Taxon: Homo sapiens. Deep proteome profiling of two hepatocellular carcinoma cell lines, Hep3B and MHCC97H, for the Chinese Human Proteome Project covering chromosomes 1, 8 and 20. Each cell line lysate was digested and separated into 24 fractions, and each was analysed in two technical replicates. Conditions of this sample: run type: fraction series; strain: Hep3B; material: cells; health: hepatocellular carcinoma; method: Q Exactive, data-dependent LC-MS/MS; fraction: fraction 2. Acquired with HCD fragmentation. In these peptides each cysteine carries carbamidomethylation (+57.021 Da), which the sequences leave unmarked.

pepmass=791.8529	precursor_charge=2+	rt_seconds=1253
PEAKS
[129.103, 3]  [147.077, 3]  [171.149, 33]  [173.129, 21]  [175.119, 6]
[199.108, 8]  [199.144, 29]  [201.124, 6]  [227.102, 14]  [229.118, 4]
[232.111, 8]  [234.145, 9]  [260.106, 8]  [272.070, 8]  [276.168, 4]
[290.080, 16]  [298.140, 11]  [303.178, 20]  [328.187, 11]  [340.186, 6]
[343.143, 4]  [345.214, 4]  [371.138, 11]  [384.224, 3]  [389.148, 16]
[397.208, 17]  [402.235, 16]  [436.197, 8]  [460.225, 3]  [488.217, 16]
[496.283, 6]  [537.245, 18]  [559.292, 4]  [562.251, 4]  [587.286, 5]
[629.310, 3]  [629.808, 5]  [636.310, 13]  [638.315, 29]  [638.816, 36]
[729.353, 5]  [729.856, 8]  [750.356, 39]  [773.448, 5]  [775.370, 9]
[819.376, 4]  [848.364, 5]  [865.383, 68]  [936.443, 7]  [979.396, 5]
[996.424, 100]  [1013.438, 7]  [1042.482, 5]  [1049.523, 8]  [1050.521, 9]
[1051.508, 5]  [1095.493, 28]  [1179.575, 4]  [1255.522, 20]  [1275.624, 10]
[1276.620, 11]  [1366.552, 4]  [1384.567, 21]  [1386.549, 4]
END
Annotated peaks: y1 +R at 175.119 | y2 +T at 276.168 | y3 +C at 436.197 | y4 +T at 537.245 | y5 +V at 636.310 | y6 +N at 750.356 | y7 +N(deam) at 865.383 | y8 +M at 996.424 | y9 +V at 1095.493 | y10 +C at 1255.522 | y11 +E at 1384.567 | b2 +VV at 199.144 | b3 +E at 328.187 | b4 +C at 488.217 | b5 +V at 587.286 | y7-NH3 at 848.364 | y8-NH3 at 979.396 | y11-H2O at 1366.552 | a2 at 171.149 | a4 at 460.225 | a5 at 559.292 | internal VT-CO at 173.129 | internal VT at 201.124 | internal VE at 229.118 | internal CV-CO at 232.111 | internal CV at 260.106 | internal EC-H2O at 272.070 | internal EC at 290.080 | internal VEC-H2O at 371.138 | internal VEC at 389.148
Leading candidate: VVECVMN(deam)NVTCTR 95%
Molecular formula: C62H107N19O23S3
Mass error: -2.3 ppm
Explained intensity: 64%
From protein: Fatty acid-binding protein 5 (FABP5, Q01469)
Residues: 117-129
Precursor neutral mass: 1581.691 Da
Order taken from the database: none